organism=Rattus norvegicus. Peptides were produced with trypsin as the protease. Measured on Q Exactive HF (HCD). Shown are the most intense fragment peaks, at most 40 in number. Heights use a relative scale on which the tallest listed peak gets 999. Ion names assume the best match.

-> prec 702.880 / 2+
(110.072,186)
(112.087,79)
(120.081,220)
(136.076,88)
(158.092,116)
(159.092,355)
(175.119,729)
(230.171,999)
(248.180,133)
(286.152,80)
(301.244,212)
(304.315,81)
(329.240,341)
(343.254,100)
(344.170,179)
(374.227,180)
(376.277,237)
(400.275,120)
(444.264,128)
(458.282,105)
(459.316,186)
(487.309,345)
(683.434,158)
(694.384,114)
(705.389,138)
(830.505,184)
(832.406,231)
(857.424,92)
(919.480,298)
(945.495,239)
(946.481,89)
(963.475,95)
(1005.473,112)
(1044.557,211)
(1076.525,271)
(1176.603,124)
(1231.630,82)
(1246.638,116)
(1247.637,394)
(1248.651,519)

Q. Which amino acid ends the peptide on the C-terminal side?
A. Arginine, written R.

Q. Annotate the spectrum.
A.
| m/z | ion |
|---|---|
| 112.087 | R-NH3 immonium |
| 158.092 | y1-NH3 |
| 159.092 | W immonium |
| 175.119 | y1 |
| 230.171 | tag ion |
| 301.244 | a1 |
| 329.240 | b1 |
| 344.170 | y2-NH3 |
| 400.275 | b2 |
| 832.406 | b6 |
| 945.495 | b7 |
| 1005.473 | y8 |
| 1044.557 | b8 |
| 1076.525 | y9 |

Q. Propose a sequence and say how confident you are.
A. [TMT6plex]-VAGEDMLVWR
ID confidence: firm, 99%

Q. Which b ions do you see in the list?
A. b1, b2, b6, b7 and b8.

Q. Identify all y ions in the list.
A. y1, y8 and y9.